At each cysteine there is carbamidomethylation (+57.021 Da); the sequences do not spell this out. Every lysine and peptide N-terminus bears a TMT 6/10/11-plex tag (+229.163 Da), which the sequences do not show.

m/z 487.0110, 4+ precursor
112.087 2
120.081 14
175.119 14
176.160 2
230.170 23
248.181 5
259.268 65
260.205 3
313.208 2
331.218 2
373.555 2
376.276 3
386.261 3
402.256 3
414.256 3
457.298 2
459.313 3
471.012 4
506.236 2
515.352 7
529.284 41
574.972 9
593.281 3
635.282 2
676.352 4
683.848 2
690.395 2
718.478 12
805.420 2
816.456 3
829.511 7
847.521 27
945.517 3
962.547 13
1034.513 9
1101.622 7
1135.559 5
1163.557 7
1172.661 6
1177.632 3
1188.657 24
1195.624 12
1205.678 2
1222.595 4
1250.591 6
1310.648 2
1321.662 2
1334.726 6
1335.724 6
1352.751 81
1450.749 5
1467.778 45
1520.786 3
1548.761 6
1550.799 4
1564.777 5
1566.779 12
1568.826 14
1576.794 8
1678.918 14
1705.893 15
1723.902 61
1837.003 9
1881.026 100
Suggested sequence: M[+15.9949]TDFSRDESVKR, probability 99%
Elemental formula: C76[13C]8H139N21[15N]2O27S
Monoisotopic mass: 1944.0141 Da
Error: +0.4 ppm
Intensity explained: 50%
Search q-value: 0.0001
From protein: GTPase Obg (obg, P20964)
Location: 381-392
Species: Bacillus subtilis
Residues whose order the peaks leave open: S9-K11
Annotated peaks: 175.119 (y1) | 718.478 (y4) | 847.521 (y5) | 962.547 (y6) | 373.555 (y7+++) | 1205.678 (y8) | 1352.751 (y9) | 1467.778 (y10) | 1568.826 (y11) | 593.281 (b3) | 515.352 (y2-NH3) | 829.511 (y5-H2O) | 945.517 (y6-NH3) | 1101.622 (y7-NH3) | 1188.657 (y8-NH3) | 1335.724 (y9-NH3) | 1450.749 (y10-NH3) | 414.256 (b2-CH4SO) | 529.284 (b3-CH4SO) | 676.352 (b4-CH4SO) | 1034.513 (b7-CH4SO) | 1163.557 (b8-CH4SO) | 1250.591 (b9-CH4SO) | 471.012 (parent-CH4SO++++) | 506.236 (internal DFSR) | 112.087 (R-NH3 immonium) | 120.081 (F immonium) | 230.170 (intact tag)

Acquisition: Sample species: Bacillus subtilis PY79. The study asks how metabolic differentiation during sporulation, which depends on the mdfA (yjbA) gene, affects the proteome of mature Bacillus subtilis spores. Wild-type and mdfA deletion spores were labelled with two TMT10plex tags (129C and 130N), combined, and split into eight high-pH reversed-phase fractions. Experimental condition: strain: PY79; material: mature spores; extract: high pH reversed-phase peptide fraction; fraction: 3. Digestion: trypsin. The instrument used was Orbitrap Fusion.